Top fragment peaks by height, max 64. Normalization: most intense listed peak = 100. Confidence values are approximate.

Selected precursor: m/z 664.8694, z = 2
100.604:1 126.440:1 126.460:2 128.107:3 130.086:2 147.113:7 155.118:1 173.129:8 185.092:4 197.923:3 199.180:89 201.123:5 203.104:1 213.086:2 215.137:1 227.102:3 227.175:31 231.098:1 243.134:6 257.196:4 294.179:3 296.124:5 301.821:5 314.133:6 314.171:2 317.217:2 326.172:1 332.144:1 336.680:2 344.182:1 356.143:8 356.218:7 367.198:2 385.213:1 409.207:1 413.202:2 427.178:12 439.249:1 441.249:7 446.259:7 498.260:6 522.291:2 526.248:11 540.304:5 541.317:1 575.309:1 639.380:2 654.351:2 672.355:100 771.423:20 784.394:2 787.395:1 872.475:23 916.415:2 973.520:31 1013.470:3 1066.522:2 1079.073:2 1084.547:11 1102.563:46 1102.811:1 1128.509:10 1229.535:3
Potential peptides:
#1 LIETTVPEEAVK [99%]
Theoretical neutral mass: 1327.7235 Da
Error: +0.6 ppm
Backbone bonds with an ion: 9 of 11
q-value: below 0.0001
Organism: Sordaria macrospora
Precursor neutral mass: 1327.724 Da
Stretches of unproven order: A10-V11
Peak labels: y1 147.11, y3 317.22, y4 446.26, y5 575.31, y6 672.36, y6++ 336.68, y7 771.42, y8 872.48, y9 973.52, y10 1102.56, b2 227.18, b3 356.22, y1-NH3 130.09, y6-H2O 654.35, y10-H2O 1084.55, b4-H2O 439.25, b5-H2O 540.30, a2 199.18, int. TV-CO 173.13, int. TT-H2O 185.09, int. TV 201.12, int. TT 203.10, int. ET-H2O 213.09, int. IE-CO 215.14, int. PE 227.10, int. ET 231.10, int. IE 243.13, int. ETT-H2O 314.13, int. VPE 326.17, int. ETT 332.14, int. IET 344.18, int. PEE 356.14, int. PEEA 427.18, int. PEEAV 526.25

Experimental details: The sample derives from Sordaria macrospora. Recorded for this sample: strain: R19027 (wild type); genotype: wild type; genome: PRJNA391581; material: mycelium; time: 7 days; medium: BMM liquid medium; method: trypsin digestion, pH 8. Protein digestion was performed with trypsin.